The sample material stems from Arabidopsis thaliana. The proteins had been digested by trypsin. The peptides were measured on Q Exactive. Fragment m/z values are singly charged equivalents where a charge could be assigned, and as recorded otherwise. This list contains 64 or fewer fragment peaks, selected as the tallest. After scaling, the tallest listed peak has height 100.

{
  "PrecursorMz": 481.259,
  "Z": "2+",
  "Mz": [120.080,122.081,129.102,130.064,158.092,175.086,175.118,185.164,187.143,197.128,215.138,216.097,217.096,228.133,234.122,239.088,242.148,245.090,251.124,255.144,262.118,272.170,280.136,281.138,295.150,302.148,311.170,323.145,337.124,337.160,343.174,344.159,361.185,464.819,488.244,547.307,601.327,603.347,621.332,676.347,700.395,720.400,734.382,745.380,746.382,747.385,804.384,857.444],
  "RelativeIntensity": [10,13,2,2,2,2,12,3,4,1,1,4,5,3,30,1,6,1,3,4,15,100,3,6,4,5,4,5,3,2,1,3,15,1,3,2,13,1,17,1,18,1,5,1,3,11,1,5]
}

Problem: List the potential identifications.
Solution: NFVITDPR - firm

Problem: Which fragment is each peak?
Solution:
m/z 120.080: immonium F
m/z 158.092: y1-NH3
m/z 175.118: y1
m/z 187.143: internal-IT-CO
m/z 197.128: internal-IT-H2O
m/z 215.138: internal-IT
m/z 234.122: a2
m/z 245.090: b2-NH3
m/z 255.144: y2-NH3
m/z 262.118: b2
m/z 272.170: y2
m/z 343.174: b3-H2O
m/z 344.159: b3-NH3
m/z 361.185: b3
m/z 488.244: y4
m/z 601.327: y5
m/z 700.395: y6

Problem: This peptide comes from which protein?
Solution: Phototropin-1 (PHOT1, O48963), residues 476 to 483; it is shared, with other genes numbering 3.

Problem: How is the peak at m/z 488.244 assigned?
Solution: It is y4 at m/z 488.244: the last 4 residues (TDPR), charge 1+.

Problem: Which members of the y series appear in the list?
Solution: y1, y2, y4, y5 and y6.